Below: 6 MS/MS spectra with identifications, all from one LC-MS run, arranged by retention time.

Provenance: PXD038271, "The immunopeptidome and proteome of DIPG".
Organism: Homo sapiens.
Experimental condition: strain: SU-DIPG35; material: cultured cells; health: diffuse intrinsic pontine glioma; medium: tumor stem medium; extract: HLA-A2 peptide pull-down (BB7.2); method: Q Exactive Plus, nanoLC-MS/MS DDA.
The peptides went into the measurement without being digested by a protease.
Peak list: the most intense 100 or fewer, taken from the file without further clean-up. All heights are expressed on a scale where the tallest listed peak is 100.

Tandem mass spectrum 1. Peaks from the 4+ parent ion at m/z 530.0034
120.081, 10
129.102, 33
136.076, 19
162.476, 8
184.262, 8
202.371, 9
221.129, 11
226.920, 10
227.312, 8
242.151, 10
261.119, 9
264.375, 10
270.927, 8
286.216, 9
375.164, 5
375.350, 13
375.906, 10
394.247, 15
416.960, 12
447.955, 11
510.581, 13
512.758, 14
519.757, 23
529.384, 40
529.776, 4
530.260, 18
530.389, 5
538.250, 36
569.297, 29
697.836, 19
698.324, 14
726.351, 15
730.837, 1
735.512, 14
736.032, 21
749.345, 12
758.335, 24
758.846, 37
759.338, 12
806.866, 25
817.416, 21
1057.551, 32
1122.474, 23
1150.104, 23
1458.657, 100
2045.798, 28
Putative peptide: KTFQPGSWM(+15.99)PRDGKSHNQ, 90%
Chemical formula: C91H137N29O28S
Monoisotopic mass: 2115.9909 Da
Matched intensity: 29%
Source protein: NADH dehydrogenase [ubiquinone] 1 alpha subcomplex assembly factor 2 (NDUFAF2, Q8N183)
Labelled peaks:
261.119	y2
519.757	y9^2
1458.657	y12
758.335	y13^2
806.866	y14^2
538.250	y14^3
749.345	y13-H2O^2
120.081	immonium F

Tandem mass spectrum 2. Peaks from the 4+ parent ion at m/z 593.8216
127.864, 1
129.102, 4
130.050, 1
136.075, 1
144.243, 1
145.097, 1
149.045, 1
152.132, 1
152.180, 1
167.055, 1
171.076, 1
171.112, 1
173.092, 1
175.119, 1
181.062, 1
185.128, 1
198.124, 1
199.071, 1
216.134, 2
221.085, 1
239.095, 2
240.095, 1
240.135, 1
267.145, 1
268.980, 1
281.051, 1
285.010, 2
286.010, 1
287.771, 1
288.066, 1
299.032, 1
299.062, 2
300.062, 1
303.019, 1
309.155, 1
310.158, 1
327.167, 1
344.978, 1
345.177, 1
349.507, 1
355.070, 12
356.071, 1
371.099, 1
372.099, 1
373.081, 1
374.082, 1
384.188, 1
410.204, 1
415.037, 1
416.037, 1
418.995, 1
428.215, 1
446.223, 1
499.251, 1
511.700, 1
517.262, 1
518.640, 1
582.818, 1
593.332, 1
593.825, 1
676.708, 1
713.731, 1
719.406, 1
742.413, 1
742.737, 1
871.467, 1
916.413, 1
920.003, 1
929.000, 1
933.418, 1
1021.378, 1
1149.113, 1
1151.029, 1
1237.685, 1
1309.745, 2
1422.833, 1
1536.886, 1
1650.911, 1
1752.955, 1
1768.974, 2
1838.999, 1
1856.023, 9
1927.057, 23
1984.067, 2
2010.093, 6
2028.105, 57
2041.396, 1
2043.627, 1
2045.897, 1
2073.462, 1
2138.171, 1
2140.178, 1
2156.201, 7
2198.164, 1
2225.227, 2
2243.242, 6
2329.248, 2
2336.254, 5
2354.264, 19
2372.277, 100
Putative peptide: (+42.01)-SSKTASTNNIAQARRTVQQLR, 90%
Chemical formula: C96H170N36O34
Monoisotopic mass: 2371.2680 Da
Matched intensity: 77%
Source protein: Guanine nucleotide-binding protein G(I)/G(S)/G(O) subunit gamma-12 (GNG12, Q9UBI6)
Labelled peaks:
175.119	y1
518.640	y13^3
1856.023	y16
1927.057	y17
2028.105	y18
676.708	y18^3
2156.201	y19
719.406	y19^3
2243.242	y20
130.050	b1
345.177	b3
173.092	b3^2
446.223	b4
517.262	b5
2198.164	b20
1309.745	y11-NH3
1422.833	y12-NH3
1536.886	y13-NH3
1650.911	y14-NH3
1838.999	y16-NH3
920.003	y16-NH3^2
2010.093	y18-H2O
2225.227	y20-H2O
199.071	b2-H2O
327.167	b3-H2O
428.215	b4-H2O
499.251	b5-H2O
593.825	precursor^4
2372.277	precursor
185.128	int. IA
198.124	int. SK-H2O
216.134	int. SK

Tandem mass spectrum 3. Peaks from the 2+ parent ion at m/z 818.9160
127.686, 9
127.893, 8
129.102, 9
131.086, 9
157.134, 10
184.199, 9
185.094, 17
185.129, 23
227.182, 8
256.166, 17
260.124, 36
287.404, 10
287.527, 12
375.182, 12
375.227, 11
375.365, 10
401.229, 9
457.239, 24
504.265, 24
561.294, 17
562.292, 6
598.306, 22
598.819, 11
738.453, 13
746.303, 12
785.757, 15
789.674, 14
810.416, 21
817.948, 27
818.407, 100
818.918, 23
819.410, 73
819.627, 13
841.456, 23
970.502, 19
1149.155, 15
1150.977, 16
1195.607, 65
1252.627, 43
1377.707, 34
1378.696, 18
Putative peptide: ALAEGPGAEGPRLASPSG, 90%
Chemical formula: C69H113N21O25
Monoisotopic mass: 1635.8216 Da
Matched intensity: 41%
Source protein: Transcription intermediary factor 1-beta (TRIM28, Q13263)
Labelled peaks:
260.124	y3
841.456	y9
970.502	y10
1195.607	y13
598.306	y13^2
1252.627	y14
185.129	b2
256.166	b3
1377.707	b15
157.134	a2
810.416	precursor-NH3^2
818.918	precursor^2
185.094	int. SP

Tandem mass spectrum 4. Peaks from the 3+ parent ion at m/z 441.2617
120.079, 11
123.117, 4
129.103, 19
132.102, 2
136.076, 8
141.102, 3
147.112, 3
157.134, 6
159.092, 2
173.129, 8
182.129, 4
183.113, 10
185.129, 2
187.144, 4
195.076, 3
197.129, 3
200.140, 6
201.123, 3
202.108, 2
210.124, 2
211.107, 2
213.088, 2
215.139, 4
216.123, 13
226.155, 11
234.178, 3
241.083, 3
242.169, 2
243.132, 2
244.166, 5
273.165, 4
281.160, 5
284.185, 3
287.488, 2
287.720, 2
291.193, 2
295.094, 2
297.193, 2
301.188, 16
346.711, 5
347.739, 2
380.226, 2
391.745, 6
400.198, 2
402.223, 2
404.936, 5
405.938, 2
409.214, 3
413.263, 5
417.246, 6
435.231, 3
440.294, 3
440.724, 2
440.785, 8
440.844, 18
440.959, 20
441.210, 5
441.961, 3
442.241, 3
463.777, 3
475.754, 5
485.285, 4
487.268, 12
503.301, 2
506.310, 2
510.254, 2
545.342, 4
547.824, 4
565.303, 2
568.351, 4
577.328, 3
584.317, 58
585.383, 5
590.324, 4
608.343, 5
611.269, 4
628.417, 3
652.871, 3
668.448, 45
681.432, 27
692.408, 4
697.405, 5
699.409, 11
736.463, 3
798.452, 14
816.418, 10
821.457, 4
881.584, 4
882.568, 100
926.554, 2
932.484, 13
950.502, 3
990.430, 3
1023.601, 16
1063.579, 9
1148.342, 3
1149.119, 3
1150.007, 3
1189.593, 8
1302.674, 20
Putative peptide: QVAPKTLPWGPK, 99%
Chemical formula: C63H100N16O15
Monoisotopic mass: 1320.7554 Da
Matched intensity: 27%
Source protein: Vigilin (HDLBP, Q00341)
Labelled peaks:
147.112	y1
244.166	y2
301.188	y3
487.268	y4
584.317	y5
697.405	y6
798.452	y7
926.554	y8
463.777	y8^2
1023.601	y9
547.824	y10^2
129.103	y1-H2O
226.155	y2-H2O
503.301	y9-H2O^2
210.124	b2-H2O
211.107	b2-NH3
281.160	b3-H2O
506.310	b5-H2O
608.343	b6-NH3
200.140	a2
297.193	int. APK
159.092	immonium W

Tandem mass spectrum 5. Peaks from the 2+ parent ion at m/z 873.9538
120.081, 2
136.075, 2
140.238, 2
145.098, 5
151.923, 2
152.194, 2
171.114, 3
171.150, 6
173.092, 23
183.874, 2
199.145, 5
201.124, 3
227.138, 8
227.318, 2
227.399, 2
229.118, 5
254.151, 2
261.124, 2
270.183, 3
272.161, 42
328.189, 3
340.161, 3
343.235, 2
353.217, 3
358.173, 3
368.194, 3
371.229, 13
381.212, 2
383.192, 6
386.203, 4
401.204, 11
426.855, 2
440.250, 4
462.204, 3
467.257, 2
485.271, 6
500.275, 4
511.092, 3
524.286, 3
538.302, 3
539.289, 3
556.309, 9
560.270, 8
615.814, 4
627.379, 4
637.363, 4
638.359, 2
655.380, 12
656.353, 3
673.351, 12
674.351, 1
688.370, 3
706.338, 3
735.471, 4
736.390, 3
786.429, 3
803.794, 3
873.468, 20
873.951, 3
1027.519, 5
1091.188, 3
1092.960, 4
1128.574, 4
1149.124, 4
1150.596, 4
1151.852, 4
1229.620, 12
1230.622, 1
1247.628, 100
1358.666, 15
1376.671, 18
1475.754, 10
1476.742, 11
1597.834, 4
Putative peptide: TAVVEPYNSILTTHTT, 99%
Chemical formula: C77H123N19O27
Monoisotopic mass: 1745.8836 Da
Matched intensity: 61%
Labelled peaks:
358.173	y3
560.270	y5
673.351	y6
786.429	y7
1247.628	y11
1376.671	y12
173.092	b2
272.161	b3
371.229	b4
500.275	b5
340.161	y3-H2O
1229.620	y11-H2O
1358.666	y12-H2O
254.151	b3-H2O
353.217	b4-H2O
145.098	a2
343.235	a4
873.951	precursor^2
171.114	int. AV
171.150	int. VV-CO
199.145	int. VV
201.124	int. SI
229.118	int. VE
261.124	int. PY
270.183	int. AVV
328.189	int. VVE
688.370	int. PYNSIL
136.075	immonium Y
674.351	y6 13C
1230.622	y11-H2O 13C

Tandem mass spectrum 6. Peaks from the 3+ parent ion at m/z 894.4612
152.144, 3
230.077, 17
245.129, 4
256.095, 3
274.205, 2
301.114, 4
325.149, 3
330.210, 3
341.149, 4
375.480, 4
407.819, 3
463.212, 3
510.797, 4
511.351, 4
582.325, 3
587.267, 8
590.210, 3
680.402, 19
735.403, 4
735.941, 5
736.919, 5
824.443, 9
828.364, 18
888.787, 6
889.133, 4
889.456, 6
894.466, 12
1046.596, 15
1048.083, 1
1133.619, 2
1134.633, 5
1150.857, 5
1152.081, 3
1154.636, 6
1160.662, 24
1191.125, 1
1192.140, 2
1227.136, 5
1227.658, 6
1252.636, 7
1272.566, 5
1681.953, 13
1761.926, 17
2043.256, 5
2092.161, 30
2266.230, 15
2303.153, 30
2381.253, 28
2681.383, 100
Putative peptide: DNADSSPVVDKREVIDLLKPDQVE, 90%
Chemical formula: C114H189N31O43
Monoisotopic mass: 2680.3556 Da
Matched intensity: 29%
Source protein: Kinectin (KTN1, Q86UP2)
Labelled peaks:
587.267	y5
1681.953	y14
2092.161	y18
1046.596	y18^2
2266.230	y20
1133.619	y20^2
2381.253	y21
1191.125	y21^2
230.077	b2
301.114	b3
590.210	b6
888.787	precursor-NH3^3